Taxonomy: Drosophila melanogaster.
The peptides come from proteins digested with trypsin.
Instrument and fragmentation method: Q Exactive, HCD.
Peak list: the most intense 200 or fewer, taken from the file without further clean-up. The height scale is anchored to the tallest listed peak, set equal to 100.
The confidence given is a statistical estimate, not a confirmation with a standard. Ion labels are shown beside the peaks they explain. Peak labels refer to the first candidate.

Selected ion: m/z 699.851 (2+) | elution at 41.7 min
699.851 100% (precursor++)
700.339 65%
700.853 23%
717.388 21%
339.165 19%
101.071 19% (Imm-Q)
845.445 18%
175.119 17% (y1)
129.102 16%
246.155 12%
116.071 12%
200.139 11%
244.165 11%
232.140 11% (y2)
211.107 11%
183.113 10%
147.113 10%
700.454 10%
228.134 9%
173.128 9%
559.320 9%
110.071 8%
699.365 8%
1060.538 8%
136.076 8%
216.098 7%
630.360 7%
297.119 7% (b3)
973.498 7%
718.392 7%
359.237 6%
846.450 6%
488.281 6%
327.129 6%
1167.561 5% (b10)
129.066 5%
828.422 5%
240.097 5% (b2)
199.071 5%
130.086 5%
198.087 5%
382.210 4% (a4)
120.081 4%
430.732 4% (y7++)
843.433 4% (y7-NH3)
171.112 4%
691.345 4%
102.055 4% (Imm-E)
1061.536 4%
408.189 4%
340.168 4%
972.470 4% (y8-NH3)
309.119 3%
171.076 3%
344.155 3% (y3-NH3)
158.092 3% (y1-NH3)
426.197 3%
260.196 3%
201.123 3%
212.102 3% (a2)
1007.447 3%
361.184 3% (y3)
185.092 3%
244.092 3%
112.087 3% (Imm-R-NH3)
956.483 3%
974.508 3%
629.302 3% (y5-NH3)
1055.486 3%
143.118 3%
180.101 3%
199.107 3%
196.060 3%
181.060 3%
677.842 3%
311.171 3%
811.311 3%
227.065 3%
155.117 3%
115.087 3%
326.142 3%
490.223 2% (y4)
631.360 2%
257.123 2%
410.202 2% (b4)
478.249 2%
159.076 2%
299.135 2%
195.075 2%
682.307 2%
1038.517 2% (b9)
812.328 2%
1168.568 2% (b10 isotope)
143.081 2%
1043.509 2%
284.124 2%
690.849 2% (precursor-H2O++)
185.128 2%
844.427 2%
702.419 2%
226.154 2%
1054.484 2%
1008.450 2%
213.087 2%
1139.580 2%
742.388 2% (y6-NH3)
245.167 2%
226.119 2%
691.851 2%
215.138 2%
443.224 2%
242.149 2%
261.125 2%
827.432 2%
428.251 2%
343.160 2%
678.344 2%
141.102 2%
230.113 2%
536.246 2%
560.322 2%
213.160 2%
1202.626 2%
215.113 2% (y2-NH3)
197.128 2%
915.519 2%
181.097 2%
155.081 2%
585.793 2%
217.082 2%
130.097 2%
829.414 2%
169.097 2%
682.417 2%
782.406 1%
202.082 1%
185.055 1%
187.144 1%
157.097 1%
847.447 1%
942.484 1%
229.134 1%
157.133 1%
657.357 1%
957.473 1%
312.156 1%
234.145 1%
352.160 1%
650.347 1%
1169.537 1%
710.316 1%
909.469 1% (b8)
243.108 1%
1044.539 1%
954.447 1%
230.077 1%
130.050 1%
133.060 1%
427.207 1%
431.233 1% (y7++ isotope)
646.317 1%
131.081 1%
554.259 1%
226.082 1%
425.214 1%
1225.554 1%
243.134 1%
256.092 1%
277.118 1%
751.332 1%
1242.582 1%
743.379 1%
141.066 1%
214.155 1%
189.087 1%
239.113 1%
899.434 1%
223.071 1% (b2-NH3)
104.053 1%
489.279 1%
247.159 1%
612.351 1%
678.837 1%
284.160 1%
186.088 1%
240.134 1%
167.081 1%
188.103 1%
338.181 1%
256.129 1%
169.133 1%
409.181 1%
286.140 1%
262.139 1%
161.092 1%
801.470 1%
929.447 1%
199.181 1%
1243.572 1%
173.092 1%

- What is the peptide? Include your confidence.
  (-17.03)-QQGLETIREEGR
P(correct): 0.99

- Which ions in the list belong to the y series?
  y1, y2, y3, y4 and y7.

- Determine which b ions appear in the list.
  b2, b3, b4, b8, b9 and b10.

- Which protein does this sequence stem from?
  Branchpoint-bridging protein (SF1, Q9VEJ1), residues 208 to 219; number of other genes with the same peptide: 1.

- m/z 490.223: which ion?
  m/z 490.223 corresponds to y4, i.e. the last 4 residues (EEGR), charge 1+.